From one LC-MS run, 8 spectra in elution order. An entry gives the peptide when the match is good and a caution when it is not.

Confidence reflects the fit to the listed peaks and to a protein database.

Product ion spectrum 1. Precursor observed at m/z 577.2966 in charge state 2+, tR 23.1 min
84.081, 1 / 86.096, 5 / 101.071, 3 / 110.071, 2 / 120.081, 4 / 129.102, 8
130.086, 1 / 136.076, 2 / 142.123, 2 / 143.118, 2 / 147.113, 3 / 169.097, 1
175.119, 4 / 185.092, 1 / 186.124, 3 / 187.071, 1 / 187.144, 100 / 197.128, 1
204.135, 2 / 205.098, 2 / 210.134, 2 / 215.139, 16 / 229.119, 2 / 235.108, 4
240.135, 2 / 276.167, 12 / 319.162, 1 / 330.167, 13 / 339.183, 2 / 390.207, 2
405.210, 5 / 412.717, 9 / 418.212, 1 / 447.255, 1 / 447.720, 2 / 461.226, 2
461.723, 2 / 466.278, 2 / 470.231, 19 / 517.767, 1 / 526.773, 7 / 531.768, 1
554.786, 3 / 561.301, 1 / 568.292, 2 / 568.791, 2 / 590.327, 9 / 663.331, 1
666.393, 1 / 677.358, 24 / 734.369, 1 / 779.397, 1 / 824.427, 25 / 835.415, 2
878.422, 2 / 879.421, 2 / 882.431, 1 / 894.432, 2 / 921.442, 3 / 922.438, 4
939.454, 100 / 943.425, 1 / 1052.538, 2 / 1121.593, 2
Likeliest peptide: TIDFSK(cam)ETR (more likely than not, 75%); or other (less likely, 25%)
Ion assignments:
mz,ion
86.096,immonium L/I
120.081,immonium F
175.119,y1
187.144,a2
197.128,b2-18
215.139,b2
229.119,int(ID)
235.108,int(FS)
276.167,y2
330.167,b3
339.183,y5^2
405.210,y3
412.717,y6^2
461.226,y7-18^2
470.231,y7^2
517.767,y8-18^2
526.773,y8^2
568.292,parent-18^2
568.791,parent-18^2+i
590.327,y4
677.358,y5
824.427,y6
878.422,b7
921.442,y7-18
939.454,y7
1052.538,y8

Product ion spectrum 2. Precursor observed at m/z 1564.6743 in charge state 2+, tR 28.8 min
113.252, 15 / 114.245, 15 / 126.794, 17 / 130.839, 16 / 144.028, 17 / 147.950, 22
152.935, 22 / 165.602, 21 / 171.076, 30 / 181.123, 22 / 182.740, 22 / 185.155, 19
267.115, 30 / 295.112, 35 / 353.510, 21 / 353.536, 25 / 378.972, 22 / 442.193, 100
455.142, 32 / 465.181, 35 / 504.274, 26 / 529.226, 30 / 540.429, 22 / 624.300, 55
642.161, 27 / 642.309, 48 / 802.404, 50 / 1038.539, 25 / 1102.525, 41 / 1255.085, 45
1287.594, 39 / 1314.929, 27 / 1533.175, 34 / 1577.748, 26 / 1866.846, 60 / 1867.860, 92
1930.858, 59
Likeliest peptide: MYC(cam)TPASADSIPSSQGQEDHVSM(ox)GANAATK as its M+1 isotope (about even, 60%); or other (about even, 40%)
Ion assignments:
mz,ion
267.115,a2
295.112,b2
455.142,b3
504.274,y5
802.404,y9-64
1038.539,y11-64
1102.525,y11
1866.846,y19-64
1867.860,y19-64+i
1930.858,y19

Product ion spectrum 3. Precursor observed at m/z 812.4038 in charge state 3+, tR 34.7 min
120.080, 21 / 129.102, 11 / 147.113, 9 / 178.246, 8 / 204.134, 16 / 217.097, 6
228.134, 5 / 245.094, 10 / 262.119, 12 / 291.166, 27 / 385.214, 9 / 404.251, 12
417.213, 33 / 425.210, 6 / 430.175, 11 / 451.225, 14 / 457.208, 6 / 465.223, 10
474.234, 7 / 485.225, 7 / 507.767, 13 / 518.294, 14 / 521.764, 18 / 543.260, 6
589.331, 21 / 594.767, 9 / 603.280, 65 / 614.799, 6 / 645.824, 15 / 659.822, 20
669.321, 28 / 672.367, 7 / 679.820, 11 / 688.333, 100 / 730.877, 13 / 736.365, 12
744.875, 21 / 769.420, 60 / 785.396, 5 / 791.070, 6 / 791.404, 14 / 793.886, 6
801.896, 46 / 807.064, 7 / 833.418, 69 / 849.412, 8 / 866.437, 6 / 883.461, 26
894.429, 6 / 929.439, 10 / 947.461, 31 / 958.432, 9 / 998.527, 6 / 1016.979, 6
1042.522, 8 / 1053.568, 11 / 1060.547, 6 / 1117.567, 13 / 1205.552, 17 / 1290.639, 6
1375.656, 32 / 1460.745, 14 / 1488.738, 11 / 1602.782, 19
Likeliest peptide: FNNHRPYLM(diox)LGINPM(ox)ANLSGK (highly likely, 90%)
Ion assignments:
mz,ion
120.080,immonium F
129.102,y1-18
147.113,y1
204.134,y2
228.134,int(IN)
245.094,b2-17
262.119,b2
291.166,y3
385.214,y8-64^2
404.251,y4
417.213,y8^2
430.175,int(NPM(ox)A)
465.223,b7^2
474.234,y9^2
518.294,y5
521.764,b8^2
543.260,int(PM(ox)ANL)
589.331,y6
594.767,b9-17^2
603.280,b9^2
659.822,b10^2
669.321,b5
672.367,y7-64
679.820,b11-17^2
688.333,b11^2
736.365,y7
744.875,b12^2
769.420,y8-64
791.070,parent-64^3
791.404,parent-64^3+i
801.896,b13^2
833.418,y8
883.461,y9-64
929.439,b7
947.461,y9
1042.522,b8
1053.568,y11-64
1060.547,y10
1117.567,y11
1205.552,b9
1375.656,b11
1460.745,a12
1488.738,b12
1602.782,b13

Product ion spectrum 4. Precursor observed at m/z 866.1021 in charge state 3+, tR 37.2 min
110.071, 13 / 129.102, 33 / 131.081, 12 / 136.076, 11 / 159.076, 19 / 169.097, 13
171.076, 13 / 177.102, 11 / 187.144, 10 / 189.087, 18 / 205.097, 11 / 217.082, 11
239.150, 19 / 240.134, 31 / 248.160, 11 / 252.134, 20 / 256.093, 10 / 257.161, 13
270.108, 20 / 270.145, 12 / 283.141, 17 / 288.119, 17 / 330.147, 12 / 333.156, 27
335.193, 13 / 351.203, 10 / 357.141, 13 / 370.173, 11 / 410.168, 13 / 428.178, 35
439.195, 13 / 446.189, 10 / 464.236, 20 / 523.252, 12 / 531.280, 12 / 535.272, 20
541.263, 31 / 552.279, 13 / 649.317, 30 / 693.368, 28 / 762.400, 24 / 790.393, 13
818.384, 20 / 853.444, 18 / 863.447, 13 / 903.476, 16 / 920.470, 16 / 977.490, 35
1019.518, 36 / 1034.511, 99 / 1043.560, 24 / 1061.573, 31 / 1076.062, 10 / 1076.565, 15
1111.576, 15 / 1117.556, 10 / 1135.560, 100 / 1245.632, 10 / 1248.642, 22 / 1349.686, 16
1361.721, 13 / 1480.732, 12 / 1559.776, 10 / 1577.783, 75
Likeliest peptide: GTN(deam)TAIGFQKPMTITGGGTLNAESTK (almost certain, 98%)
Ion assignments:
mz,ion
129.102,y1-18
131.081,a2
159.076,b2
171.076,int(ST-18)
177.102,int(GF-28)
189.087,int(ST)
205.097,int(GF)
217.082,int(TN(deam))
248.160,y2
256.093,b3-18
257.161,int(QK)
270.108,int(N(deam)TA-18)
288.119,int(N(deam)TA)
330.147,int(PMT)
333.156,int(GFQ)
335.193,y3
357.141,b4-18
428.178,b5-18
446.189,b5
464.236,y4
535.272,y5
541.263,b6-18
649.317,y6
762.400,y7
853.444,y17^2
863.447,y8
920.470,y9
977.490,y10
1019.518,b10
1034.511,y11
1076.062,y21^2
1076.565,y21^2+i
1111.576,y22^2
1117.556,y12-18
1135.560,y12
1248.642,y13
1349.686,y14
1480.732,y15
1559.776,y16-18
1577.783,y16

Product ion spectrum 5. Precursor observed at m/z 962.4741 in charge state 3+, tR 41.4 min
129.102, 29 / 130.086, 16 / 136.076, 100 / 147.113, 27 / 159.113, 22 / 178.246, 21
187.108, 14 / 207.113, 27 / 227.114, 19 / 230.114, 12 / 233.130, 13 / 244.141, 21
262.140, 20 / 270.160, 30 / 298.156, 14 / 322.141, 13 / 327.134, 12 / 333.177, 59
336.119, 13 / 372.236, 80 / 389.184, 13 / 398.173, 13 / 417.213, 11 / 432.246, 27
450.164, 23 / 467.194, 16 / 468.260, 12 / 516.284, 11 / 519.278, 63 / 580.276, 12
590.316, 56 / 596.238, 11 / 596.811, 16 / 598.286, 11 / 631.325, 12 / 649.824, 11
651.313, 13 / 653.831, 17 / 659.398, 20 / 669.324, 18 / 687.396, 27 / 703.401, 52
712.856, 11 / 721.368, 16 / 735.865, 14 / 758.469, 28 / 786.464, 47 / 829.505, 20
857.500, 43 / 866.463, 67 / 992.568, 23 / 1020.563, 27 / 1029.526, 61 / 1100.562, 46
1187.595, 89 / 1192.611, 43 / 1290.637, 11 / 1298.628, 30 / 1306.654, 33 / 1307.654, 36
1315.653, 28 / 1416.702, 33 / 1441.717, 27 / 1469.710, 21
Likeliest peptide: SRKW(ox)IVAYGDNYTQSAYYLASVADK (more likely than not, 65%); or other (less likely, 35%)
Ion assignments:
mz,ion
129.102,y1-18
130.086,y1-17
136.076,immonium Y
147.113,y1
159.113,int(SV-28)
187.108,int(SV)
227.114,b2-17
230.114,int(TQ)
244.141,b2
262.140,y2
322.141,int(SAY)
327.134,int(YY)
333.177,y3
336.119,int(YGD)
372.236,b3
398.173,int(AYY)
432.246,y4
450.164,int(YGDN)
519.278,y5
590.316,y6
596.811,b10^2
649.824,y12-17^2
653.831,b11^2
659.398,a5
687.396,b5
703.401,y7
758.469,a6
786.464,b6
829.505,a7
857.500,b7
866.463,y8
992.568,a8
1020.563,b8
1029.526,y9
1100.562,y10
1187.595,y11
1192.611,b10
1298.628,y12-17
1306.654,b11
1307.654,b11+i
1315.653,y12
1416.702,y13
1441.717,a12
1469.710,b12

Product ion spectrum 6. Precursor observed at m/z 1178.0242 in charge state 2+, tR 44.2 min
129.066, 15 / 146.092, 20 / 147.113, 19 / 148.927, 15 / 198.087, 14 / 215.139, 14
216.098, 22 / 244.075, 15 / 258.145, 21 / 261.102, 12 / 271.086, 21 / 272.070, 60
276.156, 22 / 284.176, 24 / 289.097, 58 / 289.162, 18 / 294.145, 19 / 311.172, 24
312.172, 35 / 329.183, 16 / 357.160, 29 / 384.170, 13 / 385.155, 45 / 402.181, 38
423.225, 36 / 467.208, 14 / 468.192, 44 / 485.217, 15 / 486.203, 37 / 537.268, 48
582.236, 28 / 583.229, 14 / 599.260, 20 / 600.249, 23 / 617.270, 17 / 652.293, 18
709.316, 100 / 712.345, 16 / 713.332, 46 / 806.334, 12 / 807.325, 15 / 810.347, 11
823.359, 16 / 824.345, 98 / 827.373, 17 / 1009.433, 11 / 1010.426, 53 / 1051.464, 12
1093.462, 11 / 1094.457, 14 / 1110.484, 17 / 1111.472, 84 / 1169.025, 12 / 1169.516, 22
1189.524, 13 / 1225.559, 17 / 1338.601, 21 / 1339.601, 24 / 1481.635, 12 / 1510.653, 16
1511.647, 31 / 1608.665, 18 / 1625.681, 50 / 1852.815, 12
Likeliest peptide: QC(cam)LTNINGDNITW(ox)NGDNFDK (less likely, 30%); or other (more likely than not, 70%)
Ion assignments:
mz,ion
147.113,y1
261.102,a2
271.086,b2-18
272.070,b2-17
289.097,b2
311.172,int(LTN-18)
329.183,int(LTN)
384.170,b3-18
385.155,b3-17
402.181,b3
485.217,b4-18
486.203,b4-17
599.260,b5-18
600.249,b5-17
617.270,b5
712.345,b6-18
713.332,b6-17
827.373,b7-17
1094.457,y9-18
1169.025,parent-18^2
1169.516,parent-17^2
1225.559,y10
1339.601,y11
1511.647,y13
1608.665,y14-17
1625.681,y14
1852.815,y16

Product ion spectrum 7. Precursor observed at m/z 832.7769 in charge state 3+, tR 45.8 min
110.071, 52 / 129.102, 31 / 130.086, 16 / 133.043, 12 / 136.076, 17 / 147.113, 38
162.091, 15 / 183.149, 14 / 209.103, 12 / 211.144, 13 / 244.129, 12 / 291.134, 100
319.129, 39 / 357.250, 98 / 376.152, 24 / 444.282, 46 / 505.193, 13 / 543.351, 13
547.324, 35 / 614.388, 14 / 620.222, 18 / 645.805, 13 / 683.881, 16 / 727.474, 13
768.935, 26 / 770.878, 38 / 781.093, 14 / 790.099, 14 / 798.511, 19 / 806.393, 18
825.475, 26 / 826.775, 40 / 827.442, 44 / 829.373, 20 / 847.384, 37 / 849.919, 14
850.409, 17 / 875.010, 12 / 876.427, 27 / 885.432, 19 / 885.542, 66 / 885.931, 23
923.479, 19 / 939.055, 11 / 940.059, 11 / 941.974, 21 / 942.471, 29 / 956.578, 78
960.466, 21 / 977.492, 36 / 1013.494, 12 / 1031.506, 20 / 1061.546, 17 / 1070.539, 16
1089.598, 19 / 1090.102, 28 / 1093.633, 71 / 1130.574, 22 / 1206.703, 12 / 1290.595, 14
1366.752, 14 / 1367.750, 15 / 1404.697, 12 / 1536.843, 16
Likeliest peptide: (+26)-EYGEDKVIAVC(cam)IHASALAVSPLK (highly likely, 85%); or other (less likely, 15%)
Ion assignments:
mz,ion
110.071,immonium H
129.102,y1-18
130.086,y1-17
133.043,immonium C(cam)
136.076,immonium Y
147.113,y1
183.149,int(PL-28)
209.103,int(HA)
211.144,int(PL)
244.129,int(DK)
291.134,a2
319.129,b2
357.250,y3
376.152,b3
444.282,y4
505.193,b4
543.351,y5
547.324,y11^2
614.388,y6
620.222,b5
645.805,b11^2
683.881,y13^2
727.474,y7
768.935,y15^2
770.878,b13^2
781.093,y22^3
798.511,y8
806.393,b14^2
825.475,y16^2
826.775,parent-18^3
829.373,b7-18
847.384,b7
849.919,b15^2
875.010,y17^2
876.427,b16-18^2
885.432,b16^2
885.542,y9
885.931,b16^2+i
939.055,y18^2
941.974,b17^2
942.471,b17^2+i
956.578,y10
960.466,b8
977.492,b18^2
1013.494,b9-18
1031.506,b9
1061.546,b20-18^2
1070.539,b20^2
1089.598,y21^2
1090.102,y21^2+i
1093.633,y11
1130.574,b10
1290.595,b11
1366.752,y13
1367.750,y13+i

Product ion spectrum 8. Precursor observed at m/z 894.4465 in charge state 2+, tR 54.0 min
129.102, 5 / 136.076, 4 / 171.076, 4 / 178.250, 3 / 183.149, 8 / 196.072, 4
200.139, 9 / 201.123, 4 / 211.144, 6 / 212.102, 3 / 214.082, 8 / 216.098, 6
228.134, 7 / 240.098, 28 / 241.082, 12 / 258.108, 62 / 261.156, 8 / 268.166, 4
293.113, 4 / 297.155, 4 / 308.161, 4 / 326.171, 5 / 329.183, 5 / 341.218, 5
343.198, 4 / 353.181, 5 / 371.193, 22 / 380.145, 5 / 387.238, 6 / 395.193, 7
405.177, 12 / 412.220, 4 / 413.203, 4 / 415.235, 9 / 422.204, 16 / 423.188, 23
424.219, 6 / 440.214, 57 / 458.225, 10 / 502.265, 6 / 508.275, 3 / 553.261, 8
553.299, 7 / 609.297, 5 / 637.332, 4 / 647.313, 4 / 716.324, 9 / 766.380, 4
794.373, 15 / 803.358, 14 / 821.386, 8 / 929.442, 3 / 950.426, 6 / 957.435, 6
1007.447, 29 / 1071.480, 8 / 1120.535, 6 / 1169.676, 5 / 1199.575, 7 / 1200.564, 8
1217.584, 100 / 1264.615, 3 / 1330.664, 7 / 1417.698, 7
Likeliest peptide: (ac)-TNLSIPIGFSYEYNK (more likely than not, 80%); or other (less likely, 20%)
Ion assignments:
mz,ion
129.102,y1-18
136.076,immonium Y
183.149,int(IP-28)
200.139,int(NL-28)
201.123,int(LS)
211.144,int(IP)
228.134,int(NL)
240.098,b2-18
241.082,b2-17
258.108,b2
261.156,y2
268.166,int(PIG)
293.113,int(YE)
343.198,a3
353.181,b3-18
371.193,b3
380.145,int(SYE)
415.235,int(PIGF)
424.219,y3
440.214,b4-18
458.225,b4
502.265,int(PIGFS)
553.261,y4
553.299,b5-18
609.297,y10^2
716.324,y5
803.358,y6
950.426,y7
1007.447,y8
1120.535,y9
1199.575,y10-18
1200.564,y10-17
1217.584,y10
1330.664,y11
1417.698,y12

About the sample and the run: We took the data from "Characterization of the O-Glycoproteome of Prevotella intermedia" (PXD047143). The material is from Prevotella intermedia ATCC 25611 = DSM 20706. Conditions of this sample: strain: ATCC 25611. Digestion was done with trypsin. Instrument: Orbitrap Fusion Lumos.